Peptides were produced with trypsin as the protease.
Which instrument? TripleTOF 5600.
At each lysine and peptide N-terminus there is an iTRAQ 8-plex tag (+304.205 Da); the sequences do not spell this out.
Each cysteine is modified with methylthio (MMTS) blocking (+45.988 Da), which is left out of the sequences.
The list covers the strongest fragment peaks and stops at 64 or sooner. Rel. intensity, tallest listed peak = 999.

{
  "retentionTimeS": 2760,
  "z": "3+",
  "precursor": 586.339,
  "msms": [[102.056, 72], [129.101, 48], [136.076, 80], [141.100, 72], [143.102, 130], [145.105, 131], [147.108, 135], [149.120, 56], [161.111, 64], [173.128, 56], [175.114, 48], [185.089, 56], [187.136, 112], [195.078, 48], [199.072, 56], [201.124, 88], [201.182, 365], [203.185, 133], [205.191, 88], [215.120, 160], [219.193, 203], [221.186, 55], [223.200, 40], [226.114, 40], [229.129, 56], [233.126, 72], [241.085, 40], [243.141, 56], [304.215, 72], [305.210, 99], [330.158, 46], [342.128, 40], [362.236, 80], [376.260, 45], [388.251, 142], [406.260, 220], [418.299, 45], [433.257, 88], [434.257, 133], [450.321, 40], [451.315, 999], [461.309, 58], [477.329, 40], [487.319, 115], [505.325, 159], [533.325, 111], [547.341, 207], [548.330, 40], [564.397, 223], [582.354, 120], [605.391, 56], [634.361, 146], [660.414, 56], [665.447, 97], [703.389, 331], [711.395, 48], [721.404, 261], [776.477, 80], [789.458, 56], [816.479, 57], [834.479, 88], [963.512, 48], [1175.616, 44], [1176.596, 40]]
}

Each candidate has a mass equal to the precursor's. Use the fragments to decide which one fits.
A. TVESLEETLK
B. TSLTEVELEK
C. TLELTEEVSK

Candidate A: TVESLEETLK. Totals of matched b and y ions: 9 for A, 2 for B and 2 for C.

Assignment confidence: confident
Explained peaks:
- whole tag, 305.210
- b1, 406.260
- y1, 451.315
- a2, 477.329
- b2-18, 487.319
- b2, 505.325
- y2, 564.397
- b3, 634.361
- y3, 665.447
- b4-18, 703.389
- b4, 721.404
- y4-18, 776.477
- b5-18, 816.479
- b5, 834.479
- b6, 963.512
- b8-18, 1175.616